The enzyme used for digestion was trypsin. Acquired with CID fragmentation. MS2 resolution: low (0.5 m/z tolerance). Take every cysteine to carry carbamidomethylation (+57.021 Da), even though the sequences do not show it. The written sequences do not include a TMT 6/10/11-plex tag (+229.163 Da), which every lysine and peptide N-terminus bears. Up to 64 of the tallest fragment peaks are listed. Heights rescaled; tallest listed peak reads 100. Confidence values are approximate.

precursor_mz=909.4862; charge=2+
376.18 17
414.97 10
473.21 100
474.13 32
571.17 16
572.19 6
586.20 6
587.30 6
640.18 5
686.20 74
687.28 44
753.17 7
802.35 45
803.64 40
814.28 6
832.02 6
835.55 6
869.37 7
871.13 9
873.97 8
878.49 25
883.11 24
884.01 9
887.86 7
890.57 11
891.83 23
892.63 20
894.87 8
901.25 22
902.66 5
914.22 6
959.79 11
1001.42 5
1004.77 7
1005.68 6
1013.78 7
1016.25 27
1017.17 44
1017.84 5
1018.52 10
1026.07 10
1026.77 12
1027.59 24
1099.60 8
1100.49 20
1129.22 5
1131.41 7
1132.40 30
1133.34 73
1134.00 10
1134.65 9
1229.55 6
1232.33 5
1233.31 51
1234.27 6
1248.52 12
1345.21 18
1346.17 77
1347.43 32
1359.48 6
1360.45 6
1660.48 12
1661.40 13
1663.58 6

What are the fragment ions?
376.18 (y1 +K), 473.21 (y2 +P), 586.20 (y3 +I), 802.35 (y5 +SE), 1132.40 (y9), 571.17 (b3 +NVQ), 686.20 (b4 +D), 814.28 (b6 +GA), 901.25 (b7 +S), 1016.25 (b8 +D), 1232.33 (b10 +SE), 1229.55 (y10-H2O), 474.13 (y2 iso1), 572.19 (b3 iso1), 687.28 (b4 iso1)

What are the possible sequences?
1. NVQDGASDSEIPK: 99%

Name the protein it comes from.
Katanin p60 ATPase-containing subunit A-like 1 (Katnal1, Q8K0T4, Mus musculus), residues 166 to 178.

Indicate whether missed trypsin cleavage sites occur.
No, none.